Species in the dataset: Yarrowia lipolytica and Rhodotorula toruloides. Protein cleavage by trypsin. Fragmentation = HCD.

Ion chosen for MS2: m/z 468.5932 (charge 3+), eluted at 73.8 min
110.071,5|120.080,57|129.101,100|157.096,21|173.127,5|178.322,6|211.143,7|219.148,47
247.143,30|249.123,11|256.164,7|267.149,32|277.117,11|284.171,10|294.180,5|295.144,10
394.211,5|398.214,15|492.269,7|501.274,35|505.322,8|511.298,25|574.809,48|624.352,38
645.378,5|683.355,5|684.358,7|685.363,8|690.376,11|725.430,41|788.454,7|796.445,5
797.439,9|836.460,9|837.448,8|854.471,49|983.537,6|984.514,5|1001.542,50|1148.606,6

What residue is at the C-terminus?
K, lysine.

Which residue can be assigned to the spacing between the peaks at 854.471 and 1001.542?
Measured gap 147.071 versus residue mass 147.068: a match to phenylalanine (F).

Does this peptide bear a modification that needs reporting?
Modifications to report: none.

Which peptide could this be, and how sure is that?
GVVFFETIINHK, probability 99%

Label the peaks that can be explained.
110.071 = H immonium; 120.080 = F immonium; 129.101 = a2; 157.096 = b2; 219.148 = internal-VF-CO; 247.143 = internal-VF; 249.123 = internal-FE-CO; 256.164 = b3; 267.149 = y2-NH3; 277.117 = internal-FE; 284.171 = y2; 295.144 = internal-FF; 394.211 = internal-VFF; 398.214 = y3; 492.269 = y8-H2O++; 501.274 = y8++; 511.298 = y4; 574.809 = y9++; 725.430 = y6; 836.460 = y7-H2O; 837.448 = y7-NH3; 854.471 = y7; 983.537 = y8-H2O; 984.514 = y8-NH3; 1001.542 = y8; 1148.606 = y9

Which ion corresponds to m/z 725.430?
The peak at m/z 725.430 belongs to y6, i.e. the last 6 residues (TIINHK), charge 1+.

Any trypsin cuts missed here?
None.

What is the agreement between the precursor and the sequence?
The expected m/z is 468.5942, making the error -2.2 ppm.

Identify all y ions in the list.
y2, y3, y4, y6, y7, y8 and y9.